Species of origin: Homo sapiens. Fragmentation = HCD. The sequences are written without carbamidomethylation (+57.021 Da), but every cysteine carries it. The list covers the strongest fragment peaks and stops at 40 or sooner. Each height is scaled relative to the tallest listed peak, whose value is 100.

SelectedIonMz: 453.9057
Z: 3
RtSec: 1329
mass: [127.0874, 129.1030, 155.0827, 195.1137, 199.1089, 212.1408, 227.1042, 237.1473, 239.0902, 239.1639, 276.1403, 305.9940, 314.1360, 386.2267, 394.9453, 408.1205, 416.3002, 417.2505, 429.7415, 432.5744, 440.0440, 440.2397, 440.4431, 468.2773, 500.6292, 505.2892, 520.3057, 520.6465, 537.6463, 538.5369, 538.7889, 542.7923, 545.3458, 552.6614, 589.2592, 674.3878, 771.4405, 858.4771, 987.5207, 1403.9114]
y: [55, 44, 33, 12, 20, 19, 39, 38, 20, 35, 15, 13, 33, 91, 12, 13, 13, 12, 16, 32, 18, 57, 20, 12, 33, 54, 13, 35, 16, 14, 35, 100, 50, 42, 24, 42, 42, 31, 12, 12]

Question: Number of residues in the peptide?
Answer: 11 amino acid residues.

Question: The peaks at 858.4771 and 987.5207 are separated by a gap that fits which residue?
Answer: Gap: 129.0436 | Match: glutamate (E) | Residue mass: 129.0426

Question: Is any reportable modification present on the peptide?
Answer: Yes, report oxidation on M1.

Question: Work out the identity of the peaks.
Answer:
416.3002 → y3
545.3458 → y4
674.3878 → y5
771.4405 → y6
386.2267 → y6^2+
858.4771 → y7
429.7415 → y7^2+
987.5207 → y8
542.7923 → y9^2+
276.1403 → b2
129.1030 → y1-H2O
212.1408 → b2-CH4SO
432.5744 → precursor-CH4SO^3+
314.1360 → PES internal

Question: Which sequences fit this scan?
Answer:
* M[Oxidation]KPESPEEIRK, probability 0.99

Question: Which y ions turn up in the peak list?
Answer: y3, y4, y5, y6, y7, y8 and y9.

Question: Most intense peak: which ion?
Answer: The peak at m/z 542.7923 comes from y9^2+, that is, the last 9 residues (PESPEEIRK), charge 2+.

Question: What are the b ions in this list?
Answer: b2.